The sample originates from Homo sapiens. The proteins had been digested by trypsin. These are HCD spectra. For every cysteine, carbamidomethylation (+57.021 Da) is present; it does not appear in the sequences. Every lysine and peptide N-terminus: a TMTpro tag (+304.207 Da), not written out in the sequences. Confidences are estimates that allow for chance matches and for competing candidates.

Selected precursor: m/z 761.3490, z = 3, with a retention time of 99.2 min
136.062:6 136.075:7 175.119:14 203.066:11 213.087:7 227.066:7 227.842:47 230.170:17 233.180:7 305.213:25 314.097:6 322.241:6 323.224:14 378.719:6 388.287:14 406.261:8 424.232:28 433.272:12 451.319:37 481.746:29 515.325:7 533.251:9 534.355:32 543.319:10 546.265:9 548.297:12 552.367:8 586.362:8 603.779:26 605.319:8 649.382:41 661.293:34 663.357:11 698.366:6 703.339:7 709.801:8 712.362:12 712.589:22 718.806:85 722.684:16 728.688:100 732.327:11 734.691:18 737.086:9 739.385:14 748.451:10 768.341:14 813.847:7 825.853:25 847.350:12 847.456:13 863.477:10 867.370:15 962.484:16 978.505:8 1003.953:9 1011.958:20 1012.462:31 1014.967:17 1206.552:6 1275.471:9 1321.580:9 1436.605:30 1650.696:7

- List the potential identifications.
  RAAEDDEDDDVDT[+79.9663]K
Match probability: 0.99

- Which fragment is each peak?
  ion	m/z
intact tag	305.213
b5 2+	424.232
y1	451.319
b6 2+	481.746
b2-NH3	515.325
y2-H3PO4	534.355
b7 2+	546.265
b3-NH3	586.362
b8 2+	603.779
y3-H3PO4	649.382
b9 2+	661.293
b10-H2O 2+	709.801
b10 2+	718.806
prec-H3PO4 3+	728.688
y4-H3PO4	748.451
b11 2+	768.341
b12 2+	825.853
b5	847.456
y5-H3PO4	863.477
b13-H3PO4 2+	867.370
b6	962.484
y6-H3PO4	978.505
b8	1206.552
b9	1321.580
b10	1436.605
b12	1650.696

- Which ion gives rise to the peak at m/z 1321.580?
  m/z 1321.580, ion b9, the first 9 residues (RAAEDDEDD), charge 1+.

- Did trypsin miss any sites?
  1 (after R1).

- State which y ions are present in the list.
  y1.